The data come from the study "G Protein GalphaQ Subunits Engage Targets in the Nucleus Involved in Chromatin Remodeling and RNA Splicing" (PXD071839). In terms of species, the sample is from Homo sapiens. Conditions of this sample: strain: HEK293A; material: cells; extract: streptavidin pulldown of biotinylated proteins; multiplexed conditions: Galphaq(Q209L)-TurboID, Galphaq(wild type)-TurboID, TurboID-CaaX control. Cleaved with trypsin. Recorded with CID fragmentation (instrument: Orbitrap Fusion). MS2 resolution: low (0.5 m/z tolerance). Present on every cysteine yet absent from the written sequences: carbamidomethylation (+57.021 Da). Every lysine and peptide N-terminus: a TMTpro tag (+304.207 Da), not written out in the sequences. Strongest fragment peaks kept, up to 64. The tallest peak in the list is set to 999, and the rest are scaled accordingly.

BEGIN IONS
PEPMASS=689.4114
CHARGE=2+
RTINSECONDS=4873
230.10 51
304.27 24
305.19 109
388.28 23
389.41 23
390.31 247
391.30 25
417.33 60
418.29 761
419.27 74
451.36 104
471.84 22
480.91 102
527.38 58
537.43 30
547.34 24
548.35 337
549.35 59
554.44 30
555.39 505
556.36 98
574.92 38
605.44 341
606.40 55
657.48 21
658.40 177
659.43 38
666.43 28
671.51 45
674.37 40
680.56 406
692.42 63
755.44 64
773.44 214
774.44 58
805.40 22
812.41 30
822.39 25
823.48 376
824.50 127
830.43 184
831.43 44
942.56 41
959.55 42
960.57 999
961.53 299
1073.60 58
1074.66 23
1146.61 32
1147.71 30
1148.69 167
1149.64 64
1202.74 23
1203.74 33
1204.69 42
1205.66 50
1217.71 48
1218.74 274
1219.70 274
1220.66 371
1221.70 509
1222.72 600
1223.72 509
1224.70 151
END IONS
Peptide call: IHMSGPK
Confidence: 99%
Other possibilities: none close
Molecular formula: C49[13C]14H106N12[15N]4O15S
Precursor mass error: -0.9 ppm
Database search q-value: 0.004
Precursor neutral mass: 1376.808 Da
Order not fixed by the main ion series: none
Annotation: y(1) at 451.36, y(2) at 548.35, y(3) at 605.44, y(4) at 692.42, y(5) at 823.48, y(6) at 960.57, y(6) 2+ at 480.91, b(1) at 418.29, b(2) at 555.39, b(4) at 773.44, b(5) at 830.43, y(4)-H2O at 674.37, y(5)-H2O at 805.40, y(6)-H2O at 942.56, b(2)-H2O at 537.43, b(4)-H2O at 755.44, b(5)-H2O at 812.41, a(1) at 390.31, a(2) at 527.38, a(3) at 658.40, p-H2O 2+ at 680.56, b(1) M+1 at 419.27, y(2) M+1 at 549.35, b(2) M+1 at 556.36, y(3) M+1 at 606.40, b(4) M+1 at 774.44, y(5) M+1 at 824.50, b(5) M+1 at 831.43, y(6) M+1 at 961.53